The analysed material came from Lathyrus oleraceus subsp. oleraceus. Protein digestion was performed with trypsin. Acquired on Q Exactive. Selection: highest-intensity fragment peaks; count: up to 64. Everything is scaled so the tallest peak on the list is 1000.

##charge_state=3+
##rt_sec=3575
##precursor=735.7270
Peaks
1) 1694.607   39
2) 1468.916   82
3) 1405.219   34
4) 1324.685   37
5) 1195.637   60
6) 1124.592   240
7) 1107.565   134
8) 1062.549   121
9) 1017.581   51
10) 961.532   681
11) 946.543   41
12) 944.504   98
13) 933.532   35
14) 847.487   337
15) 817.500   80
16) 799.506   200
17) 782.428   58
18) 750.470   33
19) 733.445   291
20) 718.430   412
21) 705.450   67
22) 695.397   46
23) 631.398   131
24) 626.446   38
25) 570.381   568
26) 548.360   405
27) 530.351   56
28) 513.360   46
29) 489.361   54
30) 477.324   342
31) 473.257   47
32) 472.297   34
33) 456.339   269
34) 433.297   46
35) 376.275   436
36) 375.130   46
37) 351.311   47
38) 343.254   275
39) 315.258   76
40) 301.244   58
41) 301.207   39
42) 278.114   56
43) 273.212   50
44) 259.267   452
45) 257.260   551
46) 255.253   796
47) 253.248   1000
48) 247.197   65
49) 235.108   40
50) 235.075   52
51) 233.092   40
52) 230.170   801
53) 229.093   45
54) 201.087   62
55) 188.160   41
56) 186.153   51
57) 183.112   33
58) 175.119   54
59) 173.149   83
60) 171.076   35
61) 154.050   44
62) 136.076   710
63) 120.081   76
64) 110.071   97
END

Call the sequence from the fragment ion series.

The precursor is at m/z 735.7270, its charge is 3+, and its neutral mass is 2204.159 Da.

Here is the y series, read from the C-terminus and starting from water plus a proton (19.018):
y1 376.275: +357.257 = K(+229.16)
y2 477.324: +101.049 = T
y3 548.360: +71.036 = A
y4 695.397: +147.037 = M(+15.99)
y5 782.428: +87.031 = S
Last y ion to MH+: 1422.74 = an open gap

b ions read from the N-terminal end; the starting point is a proton (1.007):
b1 343.254: +342.247 = L/I with the terminal +229.16
b2 456.339: +113.085 = L/I
b3 570.381: +114.042 = N
b4 733.445: +163.064 = Y
b5 847.487: +114.042 = N
b6 961.532: +114.045 = N
b7 1124.592: +163.060 = Y
b8 1195.637: +71.045 = A

From b 1195.637, y 782.428 and the neutral mass: 228.11 = a gap that may be D + L/I, or E + V, or M + P (this step gives no order)

Putting the steps together: [TMT6plex]-LLNYNNYA(228.11 Da)SM[Oxidation]ATK[TMT6plex]. This is not a full sequence. Each L may be isoleucine.

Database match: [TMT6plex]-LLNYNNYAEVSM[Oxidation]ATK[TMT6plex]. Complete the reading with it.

EV accounts for the 228.11 gap (calc. 228.111).
The peptide's calculated mass is 2204.155 Da.

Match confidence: 99%
Peak labels: 376.28 y1; 477.32 y2; 548.36 y3; 695.40 y4; 782.43 y5; 343.25 b1; 456.34 b2; 570.38 b3; 733.45 b4; 847.49 b5; 961.53 b6; 1124.59 b7; 1195.64 b8; 530.35 y3-H2O; 631.40 y4-CH4SO; 718.43 y5-CH4SO; 817.50 y6-CH4SO; 946.54 y7-CH4SO; 1017.58 y8-CH4SO; 944.50 b6-NH3; 1107.57 b7-NH3; 315.26 a1; 705.45 a4; 933.53 a6; 201.09 internal AE; 229.09 internal NN; 235.08 internal SM[Oxidation]; 235.11 internal YA; 278.11 internal NY; 136.08 Imm-Y; 230.17 intact tag